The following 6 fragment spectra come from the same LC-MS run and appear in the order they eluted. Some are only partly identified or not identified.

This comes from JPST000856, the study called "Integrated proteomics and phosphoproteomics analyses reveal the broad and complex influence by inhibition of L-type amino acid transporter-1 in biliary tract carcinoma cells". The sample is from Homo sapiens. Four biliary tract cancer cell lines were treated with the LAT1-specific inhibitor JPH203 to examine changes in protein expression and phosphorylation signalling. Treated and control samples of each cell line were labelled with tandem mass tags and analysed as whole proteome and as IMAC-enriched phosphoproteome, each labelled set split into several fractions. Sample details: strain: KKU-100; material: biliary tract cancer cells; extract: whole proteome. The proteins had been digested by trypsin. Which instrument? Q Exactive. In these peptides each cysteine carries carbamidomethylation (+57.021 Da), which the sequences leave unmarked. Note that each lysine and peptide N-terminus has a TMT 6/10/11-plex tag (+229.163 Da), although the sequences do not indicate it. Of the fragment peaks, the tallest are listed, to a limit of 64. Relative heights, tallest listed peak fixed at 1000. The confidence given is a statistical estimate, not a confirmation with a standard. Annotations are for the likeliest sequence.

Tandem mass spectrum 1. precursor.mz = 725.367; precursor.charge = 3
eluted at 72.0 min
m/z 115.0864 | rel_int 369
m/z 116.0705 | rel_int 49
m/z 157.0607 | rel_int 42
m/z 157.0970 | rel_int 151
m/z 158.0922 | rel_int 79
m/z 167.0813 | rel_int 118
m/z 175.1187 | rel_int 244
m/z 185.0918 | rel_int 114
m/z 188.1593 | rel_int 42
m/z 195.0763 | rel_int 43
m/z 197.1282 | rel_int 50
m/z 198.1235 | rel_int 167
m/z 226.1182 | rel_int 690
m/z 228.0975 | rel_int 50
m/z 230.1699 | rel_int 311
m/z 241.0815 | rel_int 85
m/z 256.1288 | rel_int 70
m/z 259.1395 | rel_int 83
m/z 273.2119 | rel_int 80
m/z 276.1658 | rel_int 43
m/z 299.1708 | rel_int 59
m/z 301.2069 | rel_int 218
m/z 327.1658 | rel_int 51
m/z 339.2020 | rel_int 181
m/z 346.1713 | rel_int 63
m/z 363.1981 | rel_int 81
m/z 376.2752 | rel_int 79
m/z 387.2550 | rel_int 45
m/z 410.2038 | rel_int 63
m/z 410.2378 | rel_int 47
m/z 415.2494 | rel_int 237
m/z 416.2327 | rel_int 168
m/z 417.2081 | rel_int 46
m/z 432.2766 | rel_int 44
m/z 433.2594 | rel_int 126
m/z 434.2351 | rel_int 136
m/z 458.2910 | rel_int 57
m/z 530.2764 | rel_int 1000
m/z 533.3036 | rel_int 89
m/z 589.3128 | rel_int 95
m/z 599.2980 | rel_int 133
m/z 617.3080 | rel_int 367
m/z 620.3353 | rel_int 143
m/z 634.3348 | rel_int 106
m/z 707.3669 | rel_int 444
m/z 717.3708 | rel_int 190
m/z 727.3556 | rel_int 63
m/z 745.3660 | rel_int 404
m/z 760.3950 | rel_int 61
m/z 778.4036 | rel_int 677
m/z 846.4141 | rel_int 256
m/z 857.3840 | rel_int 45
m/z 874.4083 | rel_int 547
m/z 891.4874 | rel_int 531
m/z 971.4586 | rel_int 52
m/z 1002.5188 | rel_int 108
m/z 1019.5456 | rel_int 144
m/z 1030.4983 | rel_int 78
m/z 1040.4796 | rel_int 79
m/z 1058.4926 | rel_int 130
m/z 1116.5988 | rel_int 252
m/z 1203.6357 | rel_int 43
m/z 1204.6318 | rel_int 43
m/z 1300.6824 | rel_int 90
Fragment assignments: b3+ at 530.28; internal-PQ at 226.12; y8+ at 778.40; b6+ at 874.41; y9+ at 891.49; y7+ at 707.37; b5+ at 745.37; b4+ at 617.31; whole tag at 230.17; a6+ at 846.41; y11+ at 1116.60; y1+ at 175.12; b2+ at 415.25; b1+ at 301.21; a5+ at 717.37; internal-PQL at 339.20; internal-PQ-CO at 198.12; internal-PS-CO at 157.10; y10+ at 1019.55; y6+ at 620.34; y4+ at 434.24; b4-H2O+ at 599.30; b8+ at 1058.49; internal-PS-H2O at 167.08; internal-PS at 185.09; y10-NH3+ at 1002.52; a4+ at 589.31; y13+ at 1300.68; y5+ at 533.30; y2-NH3+ at 259.14; y3+ at 363.20; a1+ at 273.21; y1-NH3+ at 158.09; b8-H2O+ at 1040.48; a8+ at 1030.50; internal-PSPQ at 410.20; y3-NH3+ at 346.17; b5-H2O+ at 727.36; y8-H2O+ at 760.40; b7+ at 971.46; internal-PQLA at 410.24; y4-NH3+ at 417.21; b6-NH3+ at 857.38; a2+ at 387.26; y12+ isotope at 1204.63; y12+ at 1203.64; y2+ at 276.17
Peptide: ANN(+0.98)SQEPSPQLASSVASTR
Confidence: weak
Next best: AN(+0.98)NSQEPSPQLASSVASTR - weak
Positional isomers that this scan does not fully resolve.

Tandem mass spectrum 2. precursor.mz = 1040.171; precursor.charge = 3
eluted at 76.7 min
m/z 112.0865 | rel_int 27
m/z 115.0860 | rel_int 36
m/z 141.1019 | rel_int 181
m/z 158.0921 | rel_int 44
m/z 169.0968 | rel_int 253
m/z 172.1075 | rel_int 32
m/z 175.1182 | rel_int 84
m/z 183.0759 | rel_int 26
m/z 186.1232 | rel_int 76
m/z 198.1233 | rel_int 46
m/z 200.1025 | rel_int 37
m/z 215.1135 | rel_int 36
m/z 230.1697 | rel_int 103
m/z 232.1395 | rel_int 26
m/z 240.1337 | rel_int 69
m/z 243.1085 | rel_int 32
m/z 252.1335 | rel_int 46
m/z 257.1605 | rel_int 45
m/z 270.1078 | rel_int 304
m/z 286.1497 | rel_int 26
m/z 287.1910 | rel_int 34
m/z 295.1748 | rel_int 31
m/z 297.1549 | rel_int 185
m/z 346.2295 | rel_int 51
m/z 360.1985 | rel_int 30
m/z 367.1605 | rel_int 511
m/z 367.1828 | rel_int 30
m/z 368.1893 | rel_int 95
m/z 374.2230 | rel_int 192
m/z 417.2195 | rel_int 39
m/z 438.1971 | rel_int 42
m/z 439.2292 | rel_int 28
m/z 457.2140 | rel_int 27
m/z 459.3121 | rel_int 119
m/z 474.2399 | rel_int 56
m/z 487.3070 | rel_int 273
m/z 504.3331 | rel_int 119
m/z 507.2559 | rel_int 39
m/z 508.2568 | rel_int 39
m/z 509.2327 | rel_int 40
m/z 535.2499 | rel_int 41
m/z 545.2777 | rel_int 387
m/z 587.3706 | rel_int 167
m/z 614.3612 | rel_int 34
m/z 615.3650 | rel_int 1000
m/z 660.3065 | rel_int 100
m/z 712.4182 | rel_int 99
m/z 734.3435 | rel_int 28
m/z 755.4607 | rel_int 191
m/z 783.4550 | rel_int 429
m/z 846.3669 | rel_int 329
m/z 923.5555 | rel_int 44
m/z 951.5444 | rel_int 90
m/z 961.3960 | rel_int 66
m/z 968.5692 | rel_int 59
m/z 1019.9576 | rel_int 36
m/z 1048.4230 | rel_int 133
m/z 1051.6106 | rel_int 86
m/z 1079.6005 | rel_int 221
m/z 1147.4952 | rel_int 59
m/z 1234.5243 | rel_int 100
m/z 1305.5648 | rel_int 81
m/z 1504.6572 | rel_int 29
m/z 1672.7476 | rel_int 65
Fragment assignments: b4+ at 615.37; internal-PPGD at 367.16; b6+ at 783.46; y7+ at 545.28; y10+ at 846.37; internal-PGD at 270.11; b3+ at 487.31; internal-PA at 169.10; b9+ at 1079.60; b2+ at 374.22; a6+ at 755.46; internal-QPA at 297.15; internal-PA-CO at 141.10; a4+ at 587.37; y12+ at 1048.42; a3+ at 459.31; whole tag at 230.17; y8+ at 660.31; y14+ at 1234.52; b5+ at 712.42; internal-APAQ at 368.19; b8+ at 951.54; a9+ at 1051.61; y1+ at 175.12; y15+ at 1305.56; internal-APA at 240.13; y11+ at 961.40; y19+ at 1672.75; y13+ at 1147.50; y6+ at 474.24; a2+ at 346.23; internal-PPG at 252.13; y1-NH3+ at 158.09; a8+ at 923.56; internal-PGDPA at 438.20; internal-PPGDPA at 535.25; internal-PGDPAA at 509.23; y5+ at 417.22; internal-AQ at 200.10; y2-NH3+ at 215.11; y23++ at 1019.96; b1+ at 287.19; internal-AGGG at 243.11; internal-AQ-CO at 172.11; y4+ at 360.20; y17+ at 1504.66; internal-PAAQA at 439.23; y6-NH3+ at 457.21; R-NH3 immonium at 112.09; y3-NH3+ at 286.15; y2+ at 232.14
Peptide: GSLQPAPAQPPGDPAAQASVSN(+0.98)GEDAGGGAGR via the M+1 peak
Confidence: strong
Modifications: deamidation on N22; Calculated mass: 3116.4962 Da; Matched intensity: 92%

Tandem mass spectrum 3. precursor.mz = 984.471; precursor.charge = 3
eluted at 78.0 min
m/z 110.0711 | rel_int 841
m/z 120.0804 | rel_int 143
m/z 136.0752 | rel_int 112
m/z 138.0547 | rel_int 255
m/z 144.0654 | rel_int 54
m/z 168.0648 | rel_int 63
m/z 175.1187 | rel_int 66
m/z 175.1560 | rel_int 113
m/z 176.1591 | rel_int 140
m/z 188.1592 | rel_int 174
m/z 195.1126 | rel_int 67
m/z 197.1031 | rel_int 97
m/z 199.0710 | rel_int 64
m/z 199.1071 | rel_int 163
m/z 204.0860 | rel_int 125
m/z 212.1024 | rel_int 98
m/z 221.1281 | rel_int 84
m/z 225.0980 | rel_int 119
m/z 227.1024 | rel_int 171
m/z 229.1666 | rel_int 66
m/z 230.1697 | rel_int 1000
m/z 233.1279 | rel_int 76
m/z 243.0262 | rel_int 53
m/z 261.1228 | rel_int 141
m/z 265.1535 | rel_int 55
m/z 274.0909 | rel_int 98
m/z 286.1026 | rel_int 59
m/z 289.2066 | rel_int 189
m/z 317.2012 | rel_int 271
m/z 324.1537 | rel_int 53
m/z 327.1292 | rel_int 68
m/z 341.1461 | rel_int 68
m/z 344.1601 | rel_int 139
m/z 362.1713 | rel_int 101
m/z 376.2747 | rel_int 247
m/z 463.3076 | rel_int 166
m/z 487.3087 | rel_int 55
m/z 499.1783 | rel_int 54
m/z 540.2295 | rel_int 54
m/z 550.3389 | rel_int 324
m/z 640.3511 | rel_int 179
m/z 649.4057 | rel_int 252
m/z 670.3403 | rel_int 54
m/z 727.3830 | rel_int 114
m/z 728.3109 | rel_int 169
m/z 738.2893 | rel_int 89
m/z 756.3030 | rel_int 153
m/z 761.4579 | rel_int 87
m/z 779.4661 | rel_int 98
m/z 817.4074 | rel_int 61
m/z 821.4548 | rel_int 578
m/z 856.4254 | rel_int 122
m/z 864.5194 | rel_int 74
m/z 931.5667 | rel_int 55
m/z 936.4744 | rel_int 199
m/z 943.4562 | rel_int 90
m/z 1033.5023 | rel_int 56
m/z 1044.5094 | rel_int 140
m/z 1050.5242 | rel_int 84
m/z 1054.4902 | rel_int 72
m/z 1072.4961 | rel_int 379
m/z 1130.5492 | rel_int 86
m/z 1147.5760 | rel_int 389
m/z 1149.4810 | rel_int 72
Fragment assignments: whole tag at 230.17; H immonium at 110.07; y6+ at 821.45; y9+ at 1147.58; b8+ at 1072.50; y3+ at 550.34; b1+ at 317.20; y4+ at 649.41; y1+ at 376.27; y7+ at 936.47; a1+ at 289.21; b4+ at 640.35; internal-PE at 227.10; y2+ at 463.31; internal-PE-CO at 199.11; F immonium at 120.08; internal-PY at 261.12; a8+ at 1044.51; internal-PYT-H2O at 344.16; b6+ at 856.43; internal-SH at 225.10; b5+ at 727.38; Y immonium at 136.08; internal-PYT at 362.17; internal-PN at 212.10; internal-SH-CO at 197.10; b7+ at 943.46; y9-NH3+ at 1130.55; y8+ at 1050.52; internal-PY-CO at 233.13; b8-H2O+ at 1054.49; internal-PNN(+0.98) at 327.13; internal-PP at 195.11; y8-NH3+ at 1033.50; internal-PPESE at 540.23; internal-PNN(+0.98)GD at 499.18; internal-PPE at 324.15
Peptide: SPPESESEPYTFSHPNN(+0.98)GDVSSK
Confidence: very strong
Modifications: deamidation on N17; Calculated mass: 2950.3874 Da; Matched intensity: 75%

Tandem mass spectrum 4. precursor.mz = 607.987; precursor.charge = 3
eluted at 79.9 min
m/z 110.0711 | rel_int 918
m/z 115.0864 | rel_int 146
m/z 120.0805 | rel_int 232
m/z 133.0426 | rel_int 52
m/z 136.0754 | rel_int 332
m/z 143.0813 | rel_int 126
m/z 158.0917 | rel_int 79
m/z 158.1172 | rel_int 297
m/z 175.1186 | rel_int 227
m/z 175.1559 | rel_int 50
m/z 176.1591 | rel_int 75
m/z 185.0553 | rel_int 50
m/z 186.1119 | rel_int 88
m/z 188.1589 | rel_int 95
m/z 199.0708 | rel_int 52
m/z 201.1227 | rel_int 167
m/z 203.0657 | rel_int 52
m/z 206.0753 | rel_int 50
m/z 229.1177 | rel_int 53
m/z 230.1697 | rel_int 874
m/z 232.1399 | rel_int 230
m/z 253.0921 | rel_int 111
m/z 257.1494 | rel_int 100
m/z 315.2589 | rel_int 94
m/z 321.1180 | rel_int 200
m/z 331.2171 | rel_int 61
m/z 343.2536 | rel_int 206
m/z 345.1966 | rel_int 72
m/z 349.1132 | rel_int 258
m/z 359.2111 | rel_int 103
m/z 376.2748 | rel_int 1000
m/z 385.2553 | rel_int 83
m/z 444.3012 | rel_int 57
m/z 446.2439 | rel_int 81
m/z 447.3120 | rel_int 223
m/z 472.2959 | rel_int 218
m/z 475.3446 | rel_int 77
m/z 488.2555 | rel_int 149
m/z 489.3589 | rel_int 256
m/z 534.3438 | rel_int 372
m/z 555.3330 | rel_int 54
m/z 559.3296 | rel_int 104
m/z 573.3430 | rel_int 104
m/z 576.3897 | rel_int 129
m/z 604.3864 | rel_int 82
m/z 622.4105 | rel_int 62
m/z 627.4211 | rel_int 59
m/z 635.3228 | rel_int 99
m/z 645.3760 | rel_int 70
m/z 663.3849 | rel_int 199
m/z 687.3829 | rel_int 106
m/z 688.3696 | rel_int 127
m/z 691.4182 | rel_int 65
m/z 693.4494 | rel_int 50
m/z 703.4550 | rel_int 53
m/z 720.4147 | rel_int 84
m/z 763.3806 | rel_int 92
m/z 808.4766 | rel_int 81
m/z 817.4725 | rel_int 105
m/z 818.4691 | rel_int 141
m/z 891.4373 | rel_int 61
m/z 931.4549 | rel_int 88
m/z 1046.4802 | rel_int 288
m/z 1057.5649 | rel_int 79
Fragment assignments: y1+ at 376.27; whole tag at 230.17; y3+ at 534.34; b7+ at 1046.48; y2+ at 447.31; b2+ at 472.30; b1+ at 343.25; y4+ at 663.38; b4+ at 688.37; b3+ at 573.34; a1+ at 315.26; b6+ at 931.45; y4-H2O+ at 645.38; a2+ at 444.30; b3-H2O+ at 555.33
Peptide: IETN(+0.98)ENN(+0.98)LESAK
Confidence: weak
Next best: IETNEN(+0.98)N(+0.98)LESAK - very weak
Positional isomers that this scan does not fully resolve.

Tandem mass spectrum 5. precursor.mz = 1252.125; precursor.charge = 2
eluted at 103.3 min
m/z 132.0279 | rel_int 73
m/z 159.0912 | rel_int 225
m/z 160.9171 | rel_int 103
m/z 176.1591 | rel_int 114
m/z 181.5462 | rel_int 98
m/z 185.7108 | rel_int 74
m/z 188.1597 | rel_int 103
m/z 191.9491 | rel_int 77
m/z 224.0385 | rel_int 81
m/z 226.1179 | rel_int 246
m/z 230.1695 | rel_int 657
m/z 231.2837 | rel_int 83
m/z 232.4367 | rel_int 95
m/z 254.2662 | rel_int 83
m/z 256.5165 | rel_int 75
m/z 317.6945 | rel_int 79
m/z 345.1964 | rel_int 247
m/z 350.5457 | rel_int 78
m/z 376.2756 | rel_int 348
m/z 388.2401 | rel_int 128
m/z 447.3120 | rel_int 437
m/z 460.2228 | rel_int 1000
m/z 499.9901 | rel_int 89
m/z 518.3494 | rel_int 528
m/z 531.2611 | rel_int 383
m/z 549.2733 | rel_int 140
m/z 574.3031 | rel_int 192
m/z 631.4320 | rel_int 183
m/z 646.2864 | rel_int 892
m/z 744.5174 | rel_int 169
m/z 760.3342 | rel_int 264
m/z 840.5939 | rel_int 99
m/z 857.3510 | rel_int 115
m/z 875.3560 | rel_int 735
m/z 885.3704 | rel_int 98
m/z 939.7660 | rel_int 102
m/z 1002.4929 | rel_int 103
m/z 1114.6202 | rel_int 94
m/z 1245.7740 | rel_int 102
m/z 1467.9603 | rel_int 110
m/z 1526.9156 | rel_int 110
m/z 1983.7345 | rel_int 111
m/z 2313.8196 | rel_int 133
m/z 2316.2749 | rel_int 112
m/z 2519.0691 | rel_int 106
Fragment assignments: b2+ at 460.22; b4+ at 646.29; b6+ at 875.36; whole tag at 230.17; y3+ at 518.35; y2+ at 447.31; b3+ at 531.26; y1+ at 376.28; b5+ at 760.33; b1+ at 345.20; internal-PQ at 226.12; W immonium at 159.09; y4+ at 631.43; y5+ at 744.52; b6-H2O+ at 857.35
Peptide: DDAN(+0.98)NDPQWSEEQLIAAK
Confidence: very strong
Modifications: deamidation on N4; Calculated mass: 2502.2280 Da; Matched intensity: 68%

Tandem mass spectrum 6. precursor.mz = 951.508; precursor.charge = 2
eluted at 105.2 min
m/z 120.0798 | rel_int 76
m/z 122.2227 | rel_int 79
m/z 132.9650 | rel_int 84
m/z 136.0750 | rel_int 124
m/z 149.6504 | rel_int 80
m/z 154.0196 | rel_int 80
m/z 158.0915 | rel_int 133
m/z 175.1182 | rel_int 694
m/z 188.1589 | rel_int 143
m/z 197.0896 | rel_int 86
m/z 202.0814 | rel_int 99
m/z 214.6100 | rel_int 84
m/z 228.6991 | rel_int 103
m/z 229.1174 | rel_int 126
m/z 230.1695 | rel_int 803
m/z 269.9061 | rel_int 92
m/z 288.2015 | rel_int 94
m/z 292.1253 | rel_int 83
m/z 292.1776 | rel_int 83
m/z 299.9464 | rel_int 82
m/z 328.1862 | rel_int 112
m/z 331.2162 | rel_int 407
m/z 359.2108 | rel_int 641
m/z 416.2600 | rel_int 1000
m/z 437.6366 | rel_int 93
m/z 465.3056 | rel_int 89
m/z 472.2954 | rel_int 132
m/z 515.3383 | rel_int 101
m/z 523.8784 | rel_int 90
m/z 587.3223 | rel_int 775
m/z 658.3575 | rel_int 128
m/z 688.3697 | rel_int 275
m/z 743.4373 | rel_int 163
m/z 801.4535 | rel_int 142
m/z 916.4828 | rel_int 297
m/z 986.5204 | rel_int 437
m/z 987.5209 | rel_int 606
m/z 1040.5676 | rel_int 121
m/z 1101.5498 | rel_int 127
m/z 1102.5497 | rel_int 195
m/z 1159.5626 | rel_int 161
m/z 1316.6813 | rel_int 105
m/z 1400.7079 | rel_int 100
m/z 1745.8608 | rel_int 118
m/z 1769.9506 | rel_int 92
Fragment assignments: y3+ at 416.26; whole tag at 230.17; b3+ at 587.32; y1+ at 175.12; b1+ at 359.21; y8+ at 986.52; a1+ at 331.22; b6+ at 916.48; b4+ at 688.37; y6+ at 743.44; b8+ at 1159.56; b5+ at 801.45; y1-NH3+ at 158.09; b2+ at 472.30; y9+ at 1101.55; internal-LD at 229.12; internal-IVD at 328.19
Peptide: ELDTLN(+0.98)NEIVDLQR
Confidence: very strong
Modifications: deamidation on N6; Calculated mass: 1900.9945 Da; Matched intensity: 66%